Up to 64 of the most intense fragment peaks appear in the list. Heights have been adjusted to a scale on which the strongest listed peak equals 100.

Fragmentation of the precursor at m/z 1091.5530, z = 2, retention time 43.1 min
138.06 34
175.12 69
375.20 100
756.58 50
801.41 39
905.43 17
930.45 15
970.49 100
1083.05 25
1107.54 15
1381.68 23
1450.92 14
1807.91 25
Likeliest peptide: LEIPGSRLEQEEPLTDAER - strong
Formula: C92H152N26O35 | Matched intensity: 69% | Bonds covered: 5 of 18 | Neutral mass: 2181.091 Da
Assignments: y1 = 175.12, y3 = 375.20, y7 = 801.41, y8 = 930.45, y17++ = 970.49, b16 = 1807.91, y16-NH3++ = 905.43

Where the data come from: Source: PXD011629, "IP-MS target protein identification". Recorded for this sample: material: SDS-PAGE gel band of immunoprecipitate; treatment: immunoprecipitation with monoclonal antibody; extract: antibody pull-down, in-gel digest. For digestion, trypsin was used. Fragmentation method: HCD.